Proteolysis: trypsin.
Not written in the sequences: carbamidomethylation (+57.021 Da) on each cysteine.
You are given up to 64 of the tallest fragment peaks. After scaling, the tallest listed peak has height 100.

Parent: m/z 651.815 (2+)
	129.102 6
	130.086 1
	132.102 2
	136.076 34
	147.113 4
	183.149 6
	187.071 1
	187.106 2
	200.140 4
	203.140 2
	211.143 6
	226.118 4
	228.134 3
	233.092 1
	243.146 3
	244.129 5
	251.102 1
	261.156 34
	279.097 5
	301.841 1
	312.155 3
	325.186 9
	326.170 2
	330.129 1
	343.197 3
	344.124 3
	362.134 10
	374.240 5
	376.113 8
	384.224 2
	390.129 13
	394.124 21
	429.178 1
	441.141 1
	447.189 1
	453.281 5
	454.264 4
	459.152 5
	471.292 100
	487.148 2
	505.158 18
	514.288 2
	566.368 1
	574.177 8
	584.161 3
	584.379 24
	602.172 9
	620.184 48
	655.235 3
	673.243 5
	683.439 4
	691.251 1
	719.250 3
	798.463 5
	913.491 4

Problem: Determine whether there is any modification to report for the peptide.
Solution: Yes. The peptide carries the following: cyclisation to pyroglutamate on the N-terminus.

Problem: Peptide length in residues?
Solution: Number of residues: 11.

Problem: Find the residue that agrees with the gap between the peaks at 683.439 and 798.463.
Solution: Delta = 115.024; match: aspartate (D) (residue mass 115.027).

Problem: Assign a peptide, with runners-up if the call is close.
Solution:
- (-17.03)-QDYDDVIPINK	99%

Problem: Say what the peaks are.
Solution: {"y1": 147.113, "y2": 261.156, "y3": 374.240, "y4": 471.292, "y5": 584.379, "y6": 683.439, "y7": 798.463, "y8": 913.491, "b3": 390.129, "b4": 505.158, "b5": 620.184, "b6": 719.250, "y1-H2O": 129.102, "y1-NH3": 130.086, "y2-H2O": 243.146, "y2-NH3": 244.129, "y4-H2O": 453.281, "y4-NH3": 454.264, "b4-H2O": 487.148, "b5-H2O": 602.172, "a3": 362.134, "a6": 691.251, "int. IP-CO": 183.149, "int. IN-CO": 200.140, "int. IP": 211.143, "int. IN": 228.134, "int. DY-CO": 251.102, "int. DY": 279.097, "int. PIN": 325.186, "int. DDV": 330.129, "int. DYD": 394.124, "Imm-Y": 136.076}

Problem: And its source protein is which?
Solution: Protein HGH1 homolog (SMACR_00897, A0A8S8ZRK9), residues 184 to 194.

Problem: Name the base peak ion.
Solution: At m/z 471.292 the ion is y4, which denotes the last 4 residues (PINK), charge 1+.

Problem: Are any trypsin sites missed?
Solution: Zero.

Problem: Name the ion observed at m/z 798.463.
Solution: m/z 798.463 represents y7, namely the last 7 residues (DVIPINK), charge 1+.